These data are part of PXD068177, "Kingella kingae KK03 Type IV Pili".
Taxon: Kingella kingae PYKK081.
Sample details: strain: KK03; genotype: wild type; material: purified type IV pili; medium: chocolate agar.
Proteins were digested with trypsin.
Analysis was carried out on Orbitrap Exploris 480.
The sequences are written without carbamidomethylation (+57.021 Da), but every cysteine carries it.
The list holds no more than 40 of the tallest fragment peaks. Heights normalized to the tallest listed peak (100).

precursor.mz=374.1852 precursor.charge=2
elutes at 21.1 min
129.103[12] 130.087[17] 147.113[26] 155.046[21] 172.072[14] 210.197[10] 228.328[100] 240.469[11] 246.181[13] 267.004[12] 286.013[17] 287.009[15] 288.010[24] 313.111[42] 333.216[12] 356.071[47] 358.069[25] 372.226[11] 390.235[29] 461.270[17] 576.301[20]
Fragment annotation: 147.113 is y1 +K | 246.181 is y2 +V | 333.216 is y3 +S | 390.235 is y4 +G | 461.270 is y5 +A | 576.301 is y6 +D | 172.072 is b2 +GN | 129.103 is y1-H2O | 130.087 is y1-NH3 | 372.226 is y4-H2O | 155.046 is b2-NH3
First choice: GNDAGSVK
P(correct): 99%
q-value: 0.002 | From protein: PilA1 (pilA1, D4P891) | Position in protein: 120-127 | Measured neutral mass: 746.356 Da | Cleavage: one end was not made by the enzyme | Residues the ladder does not order: G1-N2